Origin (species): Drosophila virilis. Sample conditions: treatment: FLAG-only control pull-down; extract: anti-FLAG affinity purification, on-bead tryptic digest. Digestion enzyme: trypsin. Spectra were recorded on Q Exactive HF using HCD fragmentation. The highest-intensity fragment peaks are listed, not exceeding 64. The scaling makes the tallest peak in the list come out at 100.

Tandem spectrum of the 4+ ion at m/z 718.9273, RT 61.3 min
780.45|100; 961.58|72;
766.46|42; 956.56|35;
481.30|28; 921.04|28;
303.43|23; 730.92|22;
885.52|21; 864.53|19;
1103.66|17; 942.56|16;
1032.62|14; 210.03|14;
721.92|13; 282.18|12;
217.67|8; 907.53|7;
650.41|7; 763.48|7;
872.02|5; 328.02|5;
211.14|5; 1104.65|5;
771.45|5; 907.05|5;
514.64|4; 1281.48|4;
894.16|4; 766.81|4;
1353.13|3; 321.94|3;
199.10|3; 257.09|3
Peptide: LQRPSKPRLEAPSVPLAAPTLSLFKR
Match confidence: probable, 90%
Modifications: none
Theoretical neutral mass: 2871.6811 Da
Error: -0.3 ppm
Explained intensity: 71%
Backbone bonds with an ion: 7 of 25
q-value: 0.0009
Protein match: Exosome complex component 10 homolog (Dvir\GJ23053, B4M173)
Protein positions: 622-647
Order taken from the database: L1-S13, P15-L16, L21-R26
Marked peaks: 211.14 -> internal-PL, 282.18 -> internal-PLA, 481.30 -> y8 2+, 721.92 -> b13-H2O 2+, 730.92 -> b13 2+, 763.48 -> y6, 771.45 -> b14-H2O 2+, 780.45 -> b14 2+, 864.53 -> y7, 885.52 -> b16 2+, 921.04 -> b17 2+, 956.56 -> b18 2+, 961.58 -> y8, 1032.62 -> y9, 1103.66 -> y10